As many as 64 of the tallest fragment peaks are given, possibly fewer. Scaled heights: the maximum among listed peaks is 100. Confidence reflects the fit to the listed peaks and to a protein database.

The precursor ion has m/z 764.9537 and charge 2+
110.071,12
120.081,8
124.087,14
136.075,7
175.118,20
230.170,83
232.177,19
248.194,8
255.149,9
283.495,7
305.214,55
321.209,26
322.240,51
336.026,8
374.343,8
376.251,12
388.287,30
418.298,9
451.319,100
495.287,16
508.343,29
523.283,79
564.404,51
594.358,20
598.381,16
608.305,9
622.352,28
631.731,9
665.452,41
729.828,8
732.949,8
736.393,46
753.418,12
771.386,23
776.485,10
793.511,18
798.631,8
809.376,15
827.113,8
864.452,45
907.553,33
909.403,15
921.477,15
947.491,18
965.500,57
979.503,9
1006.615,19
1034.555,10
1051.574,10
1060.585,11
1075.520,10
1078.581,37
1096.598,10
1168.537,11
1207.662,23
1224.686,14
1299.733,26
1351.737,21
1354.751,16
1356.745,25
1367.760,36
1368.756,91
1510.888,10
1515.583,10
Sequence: [TMTpro]-W[Dioxidation]VNQTLK[TMTpro] 0.90
PTMs: a TMTpro tag on the N-terminus, dioxidation on W1 and a TMTpro tag on K7; Formula: C57[13C]14H115N13[15N]4O19; Explained intensity: 44%; Bond coverage: 6 of 6; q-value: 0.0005
What each peak is: 451.319 is y1, 564.404 is y2, 665.452 is y3, 793.511 is y4, 907.553 is y5, 1006.615 is y6, 523.283 is b1, 622.352 is b2, 736.393 is b3, 864.452 is b4, 965.500 is b5, 1078.581 is b6, 776.485 is y4-NH3, 947.491 is b5-H2O, 495.287 is a1, 594.358 is a2, 305.214 is whole tag

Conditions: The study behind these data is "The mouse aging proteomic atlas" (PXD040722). This sample is of Mus musculus origin. Experimental condition: strain: C57BL/6J; genotype: wild type; mixed in run: ages 6, 15, 24 and 30 months. The digestion used trypsin. The instrument in this experiment was Orbitrap Fusion Lumos.